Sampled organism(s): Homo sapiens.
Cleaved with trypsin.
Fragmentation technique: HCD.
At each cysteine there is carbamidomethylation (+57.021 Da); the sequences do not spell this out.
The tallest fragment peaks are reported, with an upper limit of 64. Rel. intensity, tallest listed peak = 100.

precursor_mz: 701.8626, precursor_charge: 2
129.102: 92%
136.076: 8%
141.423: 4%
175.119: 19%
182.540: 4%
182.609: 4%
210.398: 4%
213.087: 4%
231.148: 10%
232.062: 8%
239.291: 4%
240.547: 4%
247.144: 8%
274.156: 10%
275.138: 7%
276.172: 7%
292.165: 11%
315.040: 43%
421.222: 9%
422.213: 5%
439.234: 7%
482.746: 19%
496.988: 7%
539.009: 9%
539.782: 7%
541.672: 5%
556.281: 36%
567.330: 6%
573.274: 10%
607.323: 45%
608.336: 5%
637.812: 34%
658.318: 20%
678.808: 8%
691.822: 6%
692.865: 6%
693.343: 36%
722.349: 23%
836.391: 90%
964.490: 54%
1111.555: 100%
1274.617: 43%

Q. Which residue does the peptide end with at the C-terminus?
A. Arginine, R.

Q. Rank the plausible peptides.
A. KYFKNDMTTVR (99%)

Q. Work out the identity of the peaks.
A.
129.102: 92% ?
136.076: 8% immonium Y
141.423: 4% ?
175.119: 19% y1
182.540: 4% ?
182.609: 4% ?
210.398: 4% ?
213.087: 4% ?
231.148: 10% ?
232.062: 8% ?
239.291: 4% ?
240.547: 4% ?
247.144: 8% ?
274.156: 10% b2-H2O
275.138: 7% b2-NH3
276.172: 7% FK internal
292.165: 11% b2
315.040: 43% ?
421.222: 9% b3-H2O
422.213: 5% ?
439.234: 7% b3
482.746: 19% y8^2
496.988: 7% ?
539.009: 9% ?
539.782: 7% ?
541.672: 5% ?
556.281: 36% y9^2
567.330: 6% b4
573.274: 10% ?
607.323: 45% y5
608.336: 5% ?
637.812: 34% y10^2
658.318: 20% ?
678.808: 8% ?
691.822: 6% ?
692.865: 6% ?
693.343: 36% precursor-NH3^2
722.349: 23% y6
836.391: 90% y7
964.490: 54% y8
1111.555: 100% y9
1274.617: 43% y10

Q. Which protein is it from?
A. Glucoside xylosyltransferase 1 (GXYLT1, Q4G148), residues 285 to 295.